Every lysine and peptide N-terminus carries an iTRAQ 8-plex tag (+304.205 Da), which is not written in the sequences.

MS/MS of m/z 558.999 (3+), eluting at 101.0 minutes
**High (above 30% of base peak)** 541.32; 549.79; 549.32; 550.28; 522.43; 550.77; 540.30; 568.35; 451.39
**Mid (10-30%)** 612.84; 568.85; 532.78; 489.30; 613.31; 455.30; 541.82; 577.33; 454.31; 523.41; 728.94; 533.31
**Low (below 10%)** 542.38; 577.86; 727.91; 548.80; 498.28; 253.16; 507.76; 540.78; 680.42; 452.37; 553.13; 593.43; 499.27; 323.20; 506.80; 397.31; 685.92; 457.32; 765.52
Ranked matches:
1. FTVLTESAAK (confident, 99%)
Mods: only the fixed ones | Monoisotopic mass: 1673.9813 Da | Backbone bonds with an ion: 5 of 9 | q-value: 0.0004 | Protein match: Neurofilament light polypeptide (NEFL, P07196) | Position in protein: 284-293 | Precursor neutral mass: 1673.975 Da | Residues whose order the peaks leave open: F1-L4, T5-E6
Peak identities: y1 +K at 451.39 | y2 +A at 522.43 | y3 +A at 593.43 | y4 +S at 680.42 | b4 at 765.52 | b6(2+) +TE at 498.28 | b7(2+) +S at 541.82 | b8(2+) +A at 577.33 | b9(2+) +A at 613.31 | b6-H2O(2+) at 489.30 | b7-H2O(2+) at 532.78 | b8-H2O(2+) at 568.35 | y2 13C at 523.41

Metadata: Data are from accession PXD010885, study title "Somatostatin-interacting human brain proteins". Species: Homo sapiens. Conditions of this sample: material: brain frontal lobe extract; clinical group: non-dementia postmortem; extract: streptavidin affinity capture eluate with biotinylated somatostatin peptide baits; mixed baits: SST28, SST14, SST14Δ7–10 control. Enzyme used for proteolysis: trypsin. MS/MS on Orbitrap Fusion ETD, fragmentation by CID. MS2 resolution: low (0.5 m/z tolerance).